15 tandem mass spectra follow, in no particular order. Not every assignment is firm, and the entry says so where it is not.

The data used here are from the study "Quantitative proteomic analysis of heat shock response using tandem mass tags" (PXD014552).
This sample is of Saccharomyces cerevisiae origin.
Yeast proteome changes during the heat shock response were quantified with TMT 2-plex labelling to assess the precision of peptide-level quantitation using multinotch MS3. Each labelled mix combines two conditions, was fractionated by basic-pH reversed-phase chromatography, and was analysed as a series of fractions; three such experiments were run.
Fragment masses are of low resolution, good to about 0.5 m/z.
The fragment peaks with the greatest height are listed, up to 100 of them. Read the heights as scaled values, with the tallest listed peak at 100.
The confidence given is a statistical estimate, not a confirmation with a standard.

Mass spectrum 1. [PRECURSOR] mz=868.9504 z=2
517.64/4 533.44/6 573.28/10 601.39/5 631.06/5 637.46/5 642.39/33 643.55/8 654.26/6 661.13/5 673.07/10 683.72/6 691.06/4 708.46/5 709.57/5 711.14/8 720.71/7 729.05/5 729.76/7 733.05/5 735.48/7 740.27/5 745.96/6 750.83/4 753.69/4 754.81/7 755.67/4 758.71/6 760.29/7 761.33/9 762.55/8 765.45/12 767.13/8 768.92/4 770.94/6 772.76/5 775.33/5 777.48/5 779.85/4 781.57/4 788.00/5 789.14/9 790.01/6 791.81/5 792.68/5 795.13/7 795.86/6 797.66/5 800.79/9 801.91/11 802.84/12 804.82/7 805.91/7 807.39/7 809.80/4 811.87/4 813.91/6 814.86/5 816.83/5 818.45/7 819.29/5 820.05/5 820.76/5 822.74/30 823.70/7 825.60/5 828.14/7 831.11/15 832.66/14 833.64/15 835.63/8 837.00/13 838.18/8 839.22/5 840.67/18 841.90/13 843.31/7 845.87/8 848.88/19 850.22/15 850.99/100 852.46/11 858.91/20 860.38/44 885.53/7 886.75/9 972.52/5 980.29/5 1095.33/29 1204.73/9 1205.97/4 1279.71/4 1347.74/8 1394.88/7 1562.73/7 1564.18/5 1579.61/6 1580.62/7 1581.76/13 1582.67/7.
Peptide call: (tmt)-C(cam)NNFSGADLAALVR
Conf.: 99%
Molecular formula: C71[13C]4H122N21[15N]O23S; Matched intensity: 19%; Bond coverage: 6 of 13; Protein's organism: Saccharomyces cerevisiae; Order not shown by the fragments: N2-F4, G6-D8, L9-A10, A11-V13
Annotation: 642.39 y(6), 885.53 y(9), 972.52 y(10), 1347.74 y(13), 765.45 b(4), 852.46 b(5), 1095.33 b(8), 1279.71 b(10), 1562.73 b(13), 601.39 b(3)-NH3, 860.38 p-H2O^2, 643.55 y(6) M+1

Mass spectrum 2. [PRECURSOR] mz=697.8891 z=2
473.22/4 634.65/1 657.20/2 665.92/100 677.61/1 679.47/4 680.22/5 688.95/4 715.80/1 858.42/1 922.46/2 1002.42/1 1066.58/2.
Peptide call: no confident match

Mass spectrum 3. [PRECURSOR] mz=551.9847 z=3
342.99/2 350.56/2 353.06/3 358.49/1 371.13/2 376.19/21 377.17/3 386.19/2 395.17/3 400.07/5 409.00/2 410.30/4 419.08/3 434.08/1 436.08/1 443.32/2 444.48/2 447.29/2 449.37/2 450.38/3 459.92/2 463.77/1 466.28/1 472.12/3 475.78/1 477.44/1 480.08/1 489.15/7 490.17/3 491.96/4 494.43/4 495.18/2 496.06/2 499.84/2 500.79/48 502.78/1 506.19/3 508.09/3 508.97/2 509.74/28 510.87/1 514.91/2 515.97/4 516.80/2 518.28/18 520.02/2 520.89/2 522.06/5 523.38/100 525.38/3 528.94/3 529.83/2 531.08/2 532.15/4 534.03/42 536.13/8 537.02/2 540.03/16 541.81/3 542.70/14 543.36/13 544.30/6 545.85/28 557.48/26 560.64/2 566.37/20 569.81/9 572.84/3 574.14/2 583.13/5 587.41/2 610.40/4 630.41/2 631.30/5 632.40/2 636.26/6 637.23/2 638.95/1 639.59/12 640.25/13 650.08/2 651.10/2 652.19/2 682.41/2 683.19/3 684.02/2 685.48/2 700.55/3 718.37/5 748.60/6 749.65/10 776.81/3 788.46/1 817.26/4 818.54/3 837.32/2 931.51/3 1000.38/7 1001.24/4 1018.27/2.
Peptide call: (tmt)-LAC(cam)GSVNSLFK(tmt)
Conf.: 99%
Molecular formula: C68[13C]8H126N16[15N]2O20S; Matched intensity: 44%; Bond coverage: 7 of 10; Protein's organism: Saccharomyces cerevisiae; Order not shown by the fragments: L1-G4
Annotation: 376.19 y(1), 523.38 y(2), 636.26 y(3), 631.30 b(4), 718.37 b(5), 817.26 b(6), 931.51 b(7), 509.74 b(8)^2, 566.37 b(9)^2, 640.25 b(10)^2, 500.79 b(8)-H2O^2, 557.48 b(9)-H2O^2, 377.17 y(1) M+1, 632.40 b(4) M+1, 637.23 y(3) M+1

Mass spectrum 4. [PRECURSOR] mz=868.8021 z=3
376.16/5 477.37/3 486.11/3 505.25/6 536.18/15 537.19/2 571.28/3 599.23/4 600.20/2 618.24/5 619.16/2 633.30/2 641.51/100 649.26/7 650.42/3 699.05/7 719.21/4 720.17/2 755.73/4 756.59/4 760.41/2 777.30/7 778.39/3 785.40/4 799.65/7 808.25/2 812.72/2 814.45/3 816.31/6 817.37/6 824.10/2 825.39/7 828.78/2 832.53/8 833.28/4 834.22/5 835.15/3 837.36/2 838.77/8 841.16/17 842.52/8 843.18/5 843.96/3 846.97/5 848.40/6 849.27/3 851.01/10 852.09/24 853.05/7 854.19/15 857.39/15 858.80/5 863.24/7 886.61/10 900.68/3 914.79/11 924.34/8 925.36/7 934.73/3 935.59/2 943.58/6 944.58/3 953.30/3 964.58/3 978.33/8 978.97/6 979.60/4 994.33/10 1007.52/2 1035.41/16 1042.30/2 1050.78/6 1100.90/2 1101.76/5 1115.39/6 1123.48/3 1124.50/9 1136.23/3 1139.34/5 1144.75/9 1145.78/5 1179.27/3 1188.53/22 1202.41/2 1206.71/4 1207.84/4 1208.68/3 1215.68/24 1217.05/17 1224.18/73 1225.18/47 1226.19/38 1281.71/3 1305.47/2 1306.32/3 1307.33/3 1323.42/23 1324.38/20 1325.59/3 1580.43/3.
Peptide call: (tmt)-SSTLTNSSSNDK(tmt)FQLC(cam)K(tmt)
Conf.: 99%
Molecular formula: C102[13C]12H189N26[15N]3O37S; Matched intensity: 36%; Bond coverage: 11 of 16; Protein's organism: Saccharomyces cerevisiae; Order not shown by the fragments: S2-T3, S9-D11, C16-K17
Annotation: 536.18 y(2), 649.26 y(3), 777.30 y(4), 924.34 y(5), 1281.71 y(6), 641.51 y(6)^2, 886.61 y(11)^2, 943.58 y(12)^2, 994.33 y(13)^2, 1144.75 y(16)^2, 505.25 b(3), 618.24 b(4), 719.21 b(5), 833.28 b(6), 1007.52 b(8), 1323.42 b(11), 841.16 b(12)^2, 914.79 b(13)^2, 978.33 b(14)^2, 1035.41 b(15)^2, 816.31 b(6)-NH3, 537.19 y(2) M+1, 619.16 b(4) M+1, 650.42 y(3) M+1, 720.17 b(5) M+1, 778.39 y(4) M+1, 1324.38 b(11) M+1

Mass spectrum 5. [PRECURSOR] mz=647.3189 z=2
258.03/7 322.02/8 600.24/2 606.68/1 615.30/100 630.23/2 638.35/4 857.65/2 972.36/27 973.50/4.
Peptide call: no peptide assigned

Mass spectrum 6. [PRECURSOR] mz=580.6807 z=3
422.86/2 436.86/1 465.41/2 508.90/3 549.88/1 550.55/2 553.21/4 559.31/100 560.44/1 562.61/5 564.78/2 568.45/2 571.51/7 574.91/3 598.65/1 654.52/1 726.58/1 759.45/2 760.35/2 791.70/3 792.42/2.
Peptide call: no confident match

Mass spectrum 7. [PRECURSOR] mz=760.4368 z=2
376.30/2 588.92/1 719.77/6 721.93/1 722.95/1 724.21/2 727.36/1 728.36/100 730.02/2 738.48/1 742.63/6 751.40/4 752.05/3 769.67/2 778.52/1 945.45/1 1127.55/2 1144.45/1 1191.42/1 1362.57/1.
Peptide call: not identified

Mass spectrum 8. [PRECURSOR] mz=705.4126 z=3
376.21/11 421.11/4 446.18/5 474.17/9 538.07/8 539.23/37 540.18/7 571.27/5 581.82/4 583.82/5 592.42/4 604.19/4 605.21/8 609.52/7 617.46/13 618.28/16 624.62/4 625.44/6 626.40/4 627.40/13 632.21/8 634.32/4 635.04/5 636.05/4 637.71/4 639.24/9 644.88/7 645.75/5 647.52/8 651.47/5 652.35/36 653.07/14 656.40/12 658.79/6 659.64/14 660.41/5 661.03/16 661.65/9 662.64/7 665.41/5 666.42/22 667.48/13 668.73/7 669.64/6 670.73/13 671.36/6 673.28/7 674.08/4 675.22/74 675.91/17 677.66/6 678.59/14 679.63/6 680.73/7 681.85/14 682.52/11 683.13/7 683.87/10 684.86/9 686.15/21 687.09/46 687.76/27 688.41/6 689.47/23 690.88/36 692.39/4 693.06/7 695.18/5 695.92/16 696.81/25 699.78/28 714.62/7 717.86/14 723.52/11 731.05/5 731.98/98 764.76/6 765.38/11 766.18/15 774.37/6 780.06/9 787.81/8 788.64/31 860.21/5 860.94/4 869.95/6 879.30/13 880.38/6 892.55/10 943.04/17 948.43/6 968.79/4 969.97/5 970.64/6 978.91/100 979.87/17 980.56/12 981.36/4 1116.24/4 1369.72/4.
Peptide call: (tmt)-TGK(tmt)TTQC(cam)NILYK(tmt)
Conf.: 99%
Molecular formula: C85[13C]12H163N20[15N]3O26S; Matched intensity: 32%; Bond coverage: 8 of 11; Protein's organism: Saccharomyces cerevisiae; Order not shown by the fragments: G2-K3, T5-C7
Annotation: 376.21 y(1), 539.23 y(2), 652.35 y(3), 765.38 y(4), 879.30 y(5), 635.04 y(8)^2, 1369.72 y(9), 892.55 y(11)^2, 618.28 b(7)^2, 675.22 b(8)^2, 731.98 b(9)^2, 788.64 b(10)^2, 869.95 b(11)^2, 666.42 b(8)-H2O^2, 699.78 p-H2O^3, 540.18 y(2) M+1, 880.38 y(5) M+1

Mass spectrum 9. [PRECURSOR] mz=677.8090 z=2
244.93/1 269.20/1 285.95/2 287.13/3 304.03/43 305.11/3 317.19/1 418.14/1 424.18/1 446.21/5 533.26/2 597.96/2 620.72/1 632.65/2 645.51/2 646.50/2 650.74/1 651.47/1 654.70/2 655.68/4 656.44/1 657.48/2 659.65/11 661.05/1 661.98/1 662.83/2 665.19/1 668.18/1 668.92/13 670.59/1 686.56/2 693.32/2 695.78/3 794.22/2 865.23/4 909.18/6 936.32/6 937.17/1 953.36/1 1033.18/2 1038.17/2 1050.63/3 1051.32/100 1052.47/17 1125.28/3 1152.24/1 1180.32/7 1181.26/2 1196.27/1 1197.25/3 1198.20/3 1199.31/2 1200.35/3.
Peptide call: (tmt)-SESC(cam)TAADER
Conf.: 99%
Molecular formula: C49[13C]4H88N15[15N]O23S; Matched intensity: 73%; Bond coverage: 7 of 9; Protein's organism: Saccharomyces cerevisiae; Order not shown by the fragments: S1-E2, S3-C4
Annotation: 304.03 y(2), 909.18 y(8), 446.21 b(2), 693.32 b(4), 794.22 b(5), 865.23 b(6), 936.32 b(7), 1051.32 b(8), 1180.32 b(9), 287.13 y(2)-NH3, 1033.18 b(8)-H2O, 668.92 p-H2O^2, 937.17 b(7) M+1, 1052.47 b(8) M+1, 1181.26 b(9) M+1

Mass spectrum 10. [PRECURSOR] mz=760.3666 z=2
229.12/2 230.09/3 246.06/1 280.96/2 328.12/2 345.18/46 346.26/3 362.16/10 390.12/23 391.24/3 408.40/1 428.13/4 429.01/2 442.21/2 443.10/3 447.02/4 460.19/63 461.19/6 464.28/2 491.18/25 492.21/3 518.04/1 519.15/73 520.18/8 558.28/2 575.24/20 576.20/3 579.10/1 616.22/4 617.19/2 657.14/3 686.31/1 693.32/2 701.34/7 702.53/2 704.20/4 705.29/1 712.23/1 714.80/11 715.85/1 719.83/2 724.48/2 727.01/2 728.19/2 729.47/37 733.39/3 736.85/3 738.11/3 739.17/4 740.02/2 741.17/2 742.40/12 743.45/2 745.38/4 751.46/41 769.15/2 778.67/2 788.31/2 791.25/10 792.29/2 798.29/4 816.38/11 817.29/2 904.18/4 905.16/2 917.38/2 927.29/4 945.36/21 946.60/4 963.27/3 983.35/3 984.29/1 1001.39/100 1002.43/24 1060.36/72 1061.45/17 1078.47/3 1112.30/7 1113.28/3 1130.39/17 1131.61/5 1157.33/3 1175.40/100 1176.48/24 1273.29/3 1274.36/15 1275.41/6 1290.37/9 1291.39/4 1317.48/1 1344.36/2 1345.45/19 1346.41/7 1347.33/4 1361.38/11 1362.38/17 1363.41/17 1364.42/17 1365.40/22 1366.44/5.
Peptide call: (tmt)-C(cam)EPLSEDDVAR
Conf.: 99%
Molecular formula: C59[13C]4H103N16[15N]O24S; Matched intensity: 77%; Bond coverage: 10 of 10; Order not shown by the fragments: none
Annotation: 246.06 y(2), 345.18 y(3), 460.19 y(4), 575.24 y(5), 704.20 y(6), 791.25 y(7), 1001.39 y(9), 1130.39 y(10), 390.12 b(1), 519.15 b(2), 616.22 b(3), 729.47 b(4), 816.38 b(5), 945.36 b(6), 1060.36 b(7), 1175.40 b(8), 1274.36 b(9), 1345.45 b(10), 443.10 y(4)-NH3, 983.35 y(9)-H2O, 798.29 b(5)-H2O, 927.29 b(6)-H2O, 1157.33 b(8)-H2O, 362.16 a(1), 491.18 a(2), 701.34 a(4), 917.38 a(6), 751.46 p-H2O^2, 391.24 b(1) M+1, 461.19 y(4) M+1, 520.18 b(2) M+1, 576.20 y(5) M+1, 617.19 b(3) M+1, 705.29 y(6) M+1, 792.29 y(7) M+1, 817.29 b(5) M+1, 1002.43 y(9) M+1, 1061.45 b(7) M+1, 1176.48 b(8) M+1, 1275.41 b(9) M+1, 1346.41 b(10) M+1

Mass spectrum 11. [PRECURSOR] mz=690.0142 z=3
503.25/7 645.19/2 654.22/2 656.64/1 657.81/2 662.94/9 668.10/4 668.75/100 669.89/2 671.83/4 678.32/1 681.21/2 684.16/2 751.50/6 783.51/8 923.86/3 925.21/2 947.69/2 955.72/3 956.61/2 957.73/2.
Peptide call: no peptide assigned

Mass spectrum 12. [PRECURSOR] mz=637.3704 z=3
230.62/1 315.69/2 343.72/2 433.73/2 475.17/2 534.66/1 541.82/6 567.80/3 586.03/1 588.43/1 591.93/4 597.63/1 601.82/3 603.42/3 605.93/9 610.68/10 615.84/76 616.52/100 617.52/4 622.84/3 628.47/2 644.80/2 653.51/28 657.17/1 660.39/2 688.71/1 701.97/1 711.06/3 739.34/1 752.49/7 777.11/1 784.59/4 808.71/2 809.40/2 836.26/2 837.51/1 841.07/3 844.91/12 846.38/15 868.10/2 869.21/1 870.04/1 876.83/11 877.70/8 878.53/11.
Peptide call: none found

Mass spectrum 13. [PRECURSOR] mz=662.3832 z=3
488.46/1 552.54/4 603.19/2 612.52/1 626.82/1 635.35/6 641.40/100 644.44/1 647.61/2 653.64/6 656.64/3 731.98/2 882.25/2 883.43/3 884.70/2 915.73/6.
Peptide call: no reliable match

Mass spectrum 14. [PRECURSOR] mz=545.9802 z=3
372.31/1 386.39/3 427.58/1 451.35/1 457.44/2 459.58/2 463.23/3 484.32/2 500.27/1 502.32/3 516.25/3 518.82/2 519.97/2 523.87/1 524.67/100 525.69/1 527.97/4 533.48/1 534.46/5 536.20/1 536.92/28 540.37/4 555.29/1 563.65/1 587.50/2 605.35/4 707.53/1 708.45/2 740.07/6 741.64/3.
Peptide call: unassigned

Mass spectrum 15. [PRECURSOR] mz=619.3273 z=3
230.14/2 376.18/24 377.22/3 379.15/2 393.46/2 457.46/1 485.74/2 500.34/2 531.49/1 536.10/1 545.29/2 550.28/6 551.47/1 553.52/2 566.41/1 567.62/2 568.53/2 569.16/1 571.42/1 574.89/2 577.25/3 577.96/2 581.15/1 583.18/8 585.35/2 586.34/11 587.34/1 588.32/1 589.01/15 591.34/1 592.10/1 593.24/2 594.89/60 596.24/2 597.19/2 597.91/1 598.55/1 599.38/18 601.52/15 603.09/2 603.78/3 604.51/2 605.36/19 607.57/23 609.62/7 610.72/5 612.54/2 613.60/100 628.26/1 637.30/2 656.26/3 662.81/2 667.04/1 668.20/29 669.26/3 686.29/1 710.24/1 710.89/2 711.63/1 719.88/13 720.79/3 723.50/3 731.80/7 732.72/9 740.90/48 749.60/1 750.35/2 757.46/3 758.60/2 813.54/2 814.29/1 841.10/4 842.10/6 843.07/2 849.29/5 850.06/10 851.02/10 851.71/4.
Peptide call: (tmt)-YC(cam)DSMGRPQRK(tmt)
Conf.: 99%
Molecular formula: C72[13C]8H132N22[15N]2O22S2; Matched intensity: 52%; Bond coverage: 5 of 10; Protein's organism: Saccharomyces cerevisiae; Order not shown by the fragments: C2-D3, S4-R7, P8-Q9
Annotation: 376.18 y(1), 757.46 y(4), 594.89 y(8)^2, 732.72 y(10)^2, 668.20 b(3), 550.28 b(7)^2, 662.81 b(9)^2, 740.90 b(10)^2, 613.60 p-H2O^3, 377.22 y(1) M+1, 669.26 b(3) M+1